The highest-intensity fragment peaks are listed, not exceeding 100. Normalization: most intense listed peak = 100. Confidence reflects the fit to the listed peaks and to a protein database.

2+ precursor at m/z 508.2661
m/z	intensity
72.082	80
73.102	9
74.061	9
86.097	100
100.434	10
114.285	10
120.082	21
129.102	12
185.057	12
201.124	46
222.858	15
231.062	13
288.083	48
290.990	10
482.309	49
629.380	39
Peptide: DDGVFPIPR - 0.99
Chemical formula: C46H70N12O14
Monoisotopic mass: 1014.5134 Da
Precursor error: +4.1 ppm
Cleavages seen: 4 of 8
Protein match: Uncharacterized protein (SMACR_01193, A0A8S8ZW02)
Residues: 97-105
Taxon: Sordaria macrospora
Neutral mass: 1014.518 Da
Residues the ladder does not order: P6-R9
Annotation:
  72.082 imm V
  86.097 imm L/I
  120.082 imm F
  231.062 b2
  288.083 b3
  482.309 y4
  629.380 y5

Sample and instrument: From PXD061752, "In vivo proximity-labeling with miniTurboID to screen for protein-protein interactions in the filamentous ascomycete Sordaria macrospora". The sample was sourced from Sordaria macrospora. Sample details: material: mycelium, biotin affinity-enriched proteins; medium: Biomalt maize medium. The proteins underwent trypsin digestion. Instrument | Q Exactive HF. Processing: isotope clusters collapsed and converted to charge 1; other peaks left as measured.